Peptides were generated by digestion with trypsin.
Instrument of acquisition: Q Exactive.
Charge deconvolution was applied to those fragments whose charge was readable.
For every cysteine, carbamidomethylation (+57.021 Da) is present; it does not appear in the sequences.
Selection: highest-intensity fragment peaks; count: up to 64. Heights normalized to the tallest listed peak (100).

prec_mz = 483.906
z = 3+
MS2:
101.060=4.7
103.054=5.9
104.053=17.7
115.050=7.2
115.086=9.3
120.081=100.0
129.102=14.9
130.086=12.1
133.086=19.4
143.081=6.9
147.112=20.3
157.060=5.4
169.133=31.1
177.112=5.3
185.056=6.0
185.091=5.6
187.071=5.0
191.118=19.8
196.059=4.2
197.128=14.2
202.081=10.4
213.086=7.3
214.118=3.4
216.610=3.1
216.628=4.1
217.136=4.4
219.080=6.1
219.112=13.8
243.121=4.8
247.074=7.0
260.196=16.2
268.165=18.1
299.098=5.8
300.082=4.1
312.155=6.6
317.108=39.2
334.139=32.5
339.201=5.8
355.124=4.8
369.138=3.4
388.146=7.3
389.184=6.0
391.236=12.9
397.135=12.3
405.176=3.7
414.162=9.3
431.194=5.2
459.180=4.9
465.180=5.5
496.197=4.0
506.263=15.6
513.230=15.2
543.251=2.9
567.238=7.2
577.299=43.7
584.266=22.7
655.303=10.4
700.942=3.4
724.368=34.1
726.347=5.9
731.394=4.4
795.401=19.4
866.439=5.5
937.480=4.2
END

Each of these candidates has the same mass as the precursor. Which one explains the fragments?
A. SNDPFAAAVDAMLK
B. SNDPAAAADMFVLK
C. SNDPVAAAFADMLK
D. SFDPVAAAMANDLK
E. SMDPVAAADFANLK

SNDPVAAAFADMLK (C).

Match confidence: firm
Interpreted peaks:
147.112 → y_1
260.196 → y_2
391.236 → y_3
506.263 → y_4
577.299 → y_5
724.368 → y_6
795.401 → y_7
866.439 → y_8
937.480 → y_9
202.081 → b_2
317.108 → b_3
414.162 → b_4
513.230 → b_5
584.266 → b_6
655.303 → b_7
129.102 → y_1-H2O
130.086 → y_1-NH3
185.056 → b_2-NH3
299.098 → b_3-H2O
300.082 → b_3-NH3
397.135 → b_4-NH3
567.238 → b_6-NH3
115.086 → AA-CO internal
143.081 → AA internal
169.133 → PV-CO internal
185.091 → DP-CO internal
187.071 → AD internal
191.118 → AF-CO internal
197.128 → PV internal
213.086 → DP internal
214.118 → AAA internal
219.080 → DM-CO internal
219.112 → AF internal
247.074 → DM internal
268.165 → PVA internal
312.155 → DPV internal
334.139 → FAD internal
339.201 → PVAA internal
405.176 → AFAD internal
431.194 → ADML internal
465.180 → FADM internal
104.053 → immonium M
120.081 → immonium F